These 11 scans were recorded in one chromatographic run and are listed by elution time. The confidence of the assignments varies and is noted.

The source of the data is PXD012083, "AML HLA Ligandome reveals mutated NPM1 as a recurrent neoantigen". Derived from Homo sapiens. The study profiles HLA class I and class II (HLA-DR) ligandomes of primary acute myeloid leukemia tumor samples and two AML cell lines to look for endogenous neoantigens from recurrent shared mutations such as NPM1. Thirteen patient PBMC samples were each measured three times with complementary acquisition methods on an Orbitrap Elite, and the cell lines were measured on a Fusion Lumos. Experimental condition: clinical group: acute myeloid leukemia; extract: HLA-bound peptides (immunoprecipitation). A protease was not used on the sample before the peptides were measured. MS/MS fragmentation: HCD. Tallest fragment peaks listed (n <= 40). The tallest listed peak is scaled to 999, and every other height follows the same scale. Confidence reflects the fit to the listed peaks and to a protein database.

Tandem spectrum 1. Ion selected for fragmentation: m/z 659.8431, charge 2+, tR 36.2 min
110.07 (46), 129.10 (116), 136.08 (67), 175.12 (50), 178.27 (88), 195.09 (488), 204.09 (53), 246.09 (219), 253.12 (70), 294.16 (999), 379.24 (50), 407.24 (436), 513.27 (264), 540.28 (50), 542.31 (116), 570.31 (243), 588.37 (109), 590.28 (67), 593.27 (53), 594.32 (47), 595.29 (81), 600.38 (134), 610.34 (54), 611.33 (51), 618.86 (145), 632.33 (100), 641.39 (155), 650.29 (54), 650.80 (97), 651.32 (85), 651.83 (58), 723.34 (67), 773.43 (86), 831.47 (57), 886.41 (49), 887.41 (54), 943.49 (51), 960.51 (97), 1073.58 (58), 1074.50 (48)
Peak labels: 831.47 y7 | 960.51 y8 +E | 1073.58 y9 +I | 594.32 y10 2+ +N | 246.09 b2 +MN | 943.49 y8-NH3
ID: MNIEKKLNQNS
Posterior probability: 85%
Close rivals: none
Explained intensity: 10%
Protein's organism: Homo sapiens
Precursor neutral mass: 1317.672 Da
Stretches of unproven order: K5-S11

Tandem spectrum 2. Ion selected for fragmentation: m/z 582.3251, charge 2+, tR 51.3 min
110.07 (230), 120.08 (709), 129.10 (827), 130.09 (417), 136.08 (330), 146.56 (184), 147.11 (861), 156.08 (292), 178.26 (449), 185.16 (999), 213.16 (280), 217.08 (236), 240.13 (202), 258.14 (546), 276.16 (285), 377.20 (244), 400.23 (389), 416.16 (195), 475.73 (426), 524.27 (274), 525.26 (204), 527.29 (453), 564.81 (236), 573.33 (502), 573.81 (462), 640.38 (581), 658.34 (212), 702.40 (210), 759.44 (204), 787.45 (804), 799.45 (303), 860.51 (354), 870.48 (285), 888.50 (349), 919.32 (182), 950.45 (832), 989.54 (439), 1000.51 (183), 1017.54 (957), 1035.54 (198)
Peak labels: 147.11 y1 +K | 276.16 y2 +E | 377.20 y3 +T | 524.27 y4 +F | 527.29 b4 | 640.38 b5 +I | 787.45 b6 +F | 888.50 b7 +T | 1017.54 b8 +E | 129.10 y1-H2O | 130.09 y1-NH3 | 258.14 y2-H2O | 989.54 y8-H2O | 870.48 b7-H2O | 1000.51 b8-NH3 | 573.33 p-H2O 2+ | 573.81 p-NH3 2+ | 120.08 F immonium
ID: RLQEIFTEK
Posterior probability: 95%
Close rivals: none
Explained intensity: 56%
Protein's organism: Homo sapiens
Precursor neutral mass: 1162.636 Da
Stretches of unproven order: R1-E4

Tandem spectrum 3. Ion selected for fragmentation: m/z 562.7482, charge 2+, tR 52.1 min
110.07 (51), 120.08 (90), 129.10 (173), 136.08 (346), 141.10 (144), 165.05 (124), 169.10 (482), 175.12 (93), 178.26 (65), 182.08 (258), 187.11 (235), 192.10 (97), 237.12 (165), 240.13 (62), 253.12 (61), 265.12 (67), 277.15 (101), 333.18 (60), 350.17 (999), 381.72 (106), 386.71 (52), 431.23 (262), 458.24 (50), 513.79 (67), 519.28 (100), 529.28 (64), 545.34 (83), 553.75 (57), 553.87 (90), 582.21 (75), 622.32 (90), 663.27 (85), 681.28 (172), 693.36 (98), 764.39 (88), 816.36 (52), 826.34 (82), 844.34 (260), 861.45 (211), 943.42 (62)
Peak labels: 182.08 y1 +Y | 582.21 b5 | 681.28 b6 +V | 844.34 b7 +Y | 943.42 b8 +V | 663.27 b6-H2O | 826.34 b7-H2O | 553.75 p-H2O 2+ | 110.07 H immonium | 136.08 Y immonium
ID: EEEHGVYVY
Posterior probability: 90%
Close rivals: none
Explained intensity: 25%
Protein's organism: Homo sapiens
Precursor neutral mass: 1123.482 Da
Stretches of unproven order: E1-G5

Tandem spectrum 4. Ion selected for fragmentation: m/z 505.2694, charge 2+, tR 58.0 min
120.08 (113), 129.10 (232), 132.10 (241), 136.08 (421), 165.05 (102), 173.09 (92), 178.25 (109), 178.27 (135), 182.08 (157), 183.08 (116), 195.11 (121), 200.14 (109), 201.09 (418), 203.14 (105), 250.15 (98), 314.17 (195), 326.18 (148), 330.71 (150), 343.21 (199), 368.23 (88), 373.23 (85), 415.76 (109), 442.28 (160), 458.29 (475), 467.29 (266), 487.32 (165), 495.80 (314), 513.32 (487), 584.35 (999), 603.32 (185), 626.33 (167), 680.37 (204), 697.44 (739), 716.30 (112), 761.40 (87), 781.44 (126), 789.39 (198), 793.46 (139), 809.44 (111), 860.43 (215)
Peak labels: 132.10 y1 +L | 203.14 y2 +A | 680.37 y6 | 793.46 y7 +I | 626.33 b6-H2O | 789.39 b7-H2O | 860.43 b8-H2O | 136.08 Y immonium
ID: ESISRAYAL
Posterior probability: 85%
Close rivals: none
Explained intensity: 19%
Protein's organism: Homo sapiens
Precursor neutral mass: 1008.524 Da
Stretches of unproven order: E1-S2, S4-Y7
Probably co-isolated: EAILAAVPAR, 2+, precursor 505.80. Ions: 201.09 b2 | 314.17 b3 | 343.21 y3 | 442.28 y4 | 513.32 y5 | 584.35 y6 | 697.44 y7

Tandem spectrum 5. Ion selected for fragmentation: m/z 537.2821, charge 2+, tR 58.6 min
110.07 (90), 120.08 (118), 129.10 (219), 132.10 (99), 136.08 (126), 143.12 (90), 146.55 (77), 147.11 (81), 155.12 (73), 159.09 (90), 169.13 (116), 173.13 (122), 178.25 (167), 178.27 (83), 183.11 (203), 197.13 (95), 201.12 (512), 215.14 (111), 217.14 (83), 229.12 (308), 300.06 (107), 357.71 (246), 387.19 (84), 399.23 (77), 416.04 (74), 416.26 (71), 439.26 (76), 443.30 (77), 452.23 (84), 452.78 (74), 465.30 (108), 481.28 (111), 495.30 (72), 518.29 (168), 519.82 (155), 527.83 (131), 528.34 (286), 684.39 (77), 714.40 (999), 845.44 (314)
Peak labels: 147.11 y1 +K | 518.29 y4 +LEE | 714.40 y6 +PV | 357.71 y6 2+ | 845.44 y7 +M | 229.12 b2 +EV | 129.10 y1-H2O | 387.19 y3-H2O | 201.12 a2 | 169.13 int(PV-CO) | 197.13 int(PV) | 439.26 int(PVLE)
ID: EVMPVLEEK
Posterior probability: 85%
Close rivals: none
Explained intensity: 51%
Protein's organism: Homo sapiens
Precursor neutral mass: 1072.550 Da
Stretches of unproven order: E1-V2, P4-V5, L6-E8

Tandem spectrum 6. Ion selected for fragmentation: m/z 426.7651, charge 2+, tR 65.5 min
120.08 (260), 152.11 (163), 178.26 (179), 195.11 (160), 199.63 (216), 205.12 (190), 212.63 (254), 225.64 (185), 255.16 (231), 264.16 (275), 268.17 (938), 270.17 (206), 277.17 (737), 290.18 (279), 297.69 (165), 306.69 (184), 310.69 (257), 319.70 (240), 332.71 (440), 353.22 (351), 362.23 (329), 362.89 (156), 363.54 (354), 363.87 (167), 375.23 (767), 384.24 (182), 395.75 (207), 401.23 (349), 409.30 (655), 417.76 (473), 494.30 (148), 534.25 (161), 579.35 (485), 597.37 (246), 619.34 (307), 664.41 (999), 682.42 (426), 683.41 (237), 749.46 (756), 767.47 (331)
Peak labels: nothing assigned
ID: not identified
Precursor neutral mass: 851.516 Da

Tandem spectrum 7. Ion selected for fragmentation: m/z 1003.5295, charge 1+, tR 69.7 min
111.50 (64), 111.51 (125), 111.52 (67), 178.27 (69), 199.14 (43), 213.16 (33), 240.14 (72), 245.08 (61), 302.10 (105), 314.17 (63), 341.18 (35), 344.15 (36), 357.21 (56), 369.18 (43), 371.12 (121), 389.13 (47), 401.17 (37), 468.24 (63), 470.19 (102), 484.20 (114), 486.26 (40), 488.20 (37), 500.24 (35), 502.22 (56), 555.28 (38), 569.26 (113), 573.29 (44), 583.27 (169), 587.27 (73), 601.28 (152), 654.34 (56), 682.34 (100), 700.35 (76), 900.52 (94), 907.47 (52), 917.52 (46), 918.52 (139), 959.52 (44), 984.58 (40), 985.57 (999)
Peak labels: 199.14 b2 +VV | 314.17 b3 +D | 500.24 b5 +EG | 587.27 b6 +S | 700.35 b7 +L | 569.26 b6-H2O | 682.34 b7-H2O
ID: VVDEGSLVSV
Posterior probability: 90%
Close rivals: none
Explained intensity: 13%
Protein's organism: Homo sapiens
Precursor neutral mass: 1002.522 Da
Stretches of unproven order: E4-G5, V8-V10

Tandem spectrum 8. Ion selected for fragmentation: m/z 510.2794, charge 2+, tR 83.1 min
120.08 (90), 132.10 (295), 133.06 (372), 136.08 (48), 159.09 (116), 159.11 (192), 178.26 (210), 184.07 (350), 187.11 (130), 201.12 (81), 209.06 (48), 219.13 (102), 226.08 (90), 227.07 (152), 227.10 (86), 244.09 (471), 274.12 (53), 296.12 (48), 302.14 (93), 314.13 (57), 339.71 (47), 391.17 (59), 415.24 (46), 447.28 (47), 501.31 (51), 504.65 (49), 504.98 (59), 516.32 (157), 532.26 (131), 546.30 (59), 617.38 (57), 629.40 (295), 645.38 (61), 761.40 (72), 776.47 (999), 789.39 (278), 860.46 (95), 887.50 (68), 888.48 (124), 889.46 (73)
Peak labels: 132.10 y1 +L | 516.32 y4 +REV | 629.40 y5 +L | 776.47 y6 +F | 244.09 b2 +DQ | 391.17 b3 +F | 789.39 b6 +LRE | 887.50 y7-NH3 | 226.08 b2-H2O | 227.07 b2-NH3 | 761.40 a6 | 546.30 int(FLRE) | 120.08 F immonium
ID: DQFLREVL
Posterior probability: 95%
Close rivals: none
Explained intensity: 52%
Protein's organism: Homo sapiens
Precursor neutral mass: 1018.544 Da
Stretches of unproven order: D1-Q2, R5-E6

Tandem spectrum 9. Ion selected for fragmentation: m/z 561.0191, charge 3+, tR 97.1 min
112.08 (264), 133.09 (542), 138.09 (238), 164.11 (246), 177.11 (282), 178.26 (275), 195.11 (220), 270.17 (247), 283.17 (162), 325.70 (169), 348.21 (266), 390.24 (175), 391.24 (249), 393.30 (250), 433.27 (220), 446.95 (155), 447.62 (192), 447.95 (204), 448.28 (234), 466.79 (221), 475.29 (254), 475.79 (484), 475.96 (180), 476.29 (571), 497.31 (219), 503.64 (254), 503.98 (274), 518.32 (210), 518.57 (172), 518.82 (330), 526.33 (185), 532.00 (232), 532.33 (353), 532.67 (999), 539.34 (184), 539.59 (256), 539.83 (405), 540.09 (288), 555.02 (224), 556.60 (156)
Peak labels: nothing assigned
ID: no peptide assigned
Precursor neutral mass: 1680.035 Da

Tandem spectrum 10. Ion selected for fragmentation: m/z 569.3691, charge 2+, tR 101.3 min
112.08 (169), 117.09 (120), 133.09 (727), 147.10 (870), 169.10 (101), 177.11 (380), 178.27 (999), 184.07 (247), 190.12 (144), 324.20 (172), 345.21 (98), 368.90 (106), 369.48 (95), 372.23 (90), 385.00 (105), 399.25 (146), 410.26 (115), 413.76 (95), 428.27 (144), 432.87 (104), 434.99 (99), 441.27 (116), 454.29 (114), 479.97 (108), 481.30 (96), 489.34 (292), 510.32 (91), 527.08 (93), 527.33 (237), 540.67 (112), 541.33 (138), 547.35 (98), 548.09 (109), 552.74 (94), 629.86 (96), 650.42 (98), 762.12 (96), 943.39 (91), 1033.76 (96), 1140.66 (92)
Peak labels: nothing assigned
ID: no confident match
Precursor neutral mass: 1136.724 Da

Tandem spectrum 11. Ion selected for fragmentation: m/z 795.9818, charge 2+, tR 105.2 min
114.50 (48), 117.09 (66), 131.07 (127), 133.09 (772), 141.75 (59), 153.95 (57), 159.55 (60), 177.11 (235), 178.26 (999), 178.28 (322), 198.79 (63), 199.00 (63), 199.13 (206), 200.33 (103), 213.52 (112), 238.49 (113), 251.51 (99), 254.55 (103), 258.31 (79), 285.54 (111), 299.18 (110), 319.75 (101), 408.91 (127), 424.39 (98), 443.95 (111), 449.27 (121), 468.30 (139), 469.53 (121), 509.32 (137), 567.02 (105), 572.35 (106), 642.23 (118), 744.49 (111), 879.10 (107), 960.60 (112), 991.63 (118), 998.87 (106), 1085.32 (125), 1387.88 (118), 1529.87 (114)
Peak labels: nothing assigned
ID: unknown
Precursor neutral mass: 1589.949 Da